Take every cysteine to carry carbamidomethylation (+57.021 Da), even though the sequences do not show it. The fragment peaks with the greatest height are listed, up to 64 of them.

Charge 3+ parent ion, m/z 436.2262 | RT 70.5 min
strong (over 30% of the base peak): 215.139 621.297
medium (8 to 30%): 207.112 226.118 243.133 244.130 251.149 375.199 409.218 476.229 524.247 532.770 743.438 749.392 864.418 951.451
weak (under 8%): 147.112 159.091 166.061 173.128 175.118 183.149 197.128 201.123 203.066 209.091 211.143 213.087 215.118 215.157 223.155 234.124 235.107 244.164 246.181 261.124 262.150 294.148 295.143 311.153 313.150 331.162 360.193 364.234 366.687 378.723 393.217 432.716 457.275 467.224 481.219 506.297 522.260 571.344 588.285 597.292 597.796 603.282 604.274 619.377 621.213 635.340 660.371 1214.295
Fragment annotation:
175.118: y1
262.150: y2
409.218: y3
524.247: y4
621.297: y5
311.153: y5^2+
749.392: y6
375.199: y6^2+
864.418: y7
432.716: y7^2+
951.451: y8
476.229: y8^2+
532.770: y9^2+
597.292: y10^2+
243.133: b2
603.282: y5-H2O
604.274: y5-NH3
366.687: y6-NH3^2+
467.224: y8-H2O^2+
588.285: y10-H2O^2+
215.139: a2
173.128: int IS-CO
201.123: int IS
203.066: int SD
207.112: int FS-CO
213.087: int PD
235.107: int FS
244.130: int DK
313.150: int SDK-H2O
331.162: int SDK
597.796: y10^2+ iso1
Ranked matches:
#1 IEISDKPDFSR: confident, 99%
Mods: none; Elemental formula: C57H91N15O20; Error: +0.2 ppm; Protein match: FecR protein domain-containing protein (B9G79_07185, A0A1Z3N7B9); Location: 654-664; Precursor neutral mass: 1305.657 Da; Order not shown by the fragments: none

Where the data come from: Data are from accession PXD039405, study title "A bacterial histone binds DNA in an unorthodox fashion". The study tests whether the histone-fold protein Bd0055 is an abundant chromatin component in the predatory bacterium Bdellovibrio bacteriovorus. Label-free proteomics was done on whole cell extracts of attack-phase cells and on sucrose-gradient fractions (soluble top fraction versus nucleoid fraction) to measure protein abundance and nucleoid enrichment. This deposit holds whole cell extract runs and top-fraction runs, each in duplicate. Conditions of this sample: organism: Bdellovibrio bacteriovorus; material: cells; extract: whole cell extract; method: Q Exactive, HCD, 120 min gradient. Proteins were proteolysed with trypsin. Fragment ions were generated by HCD.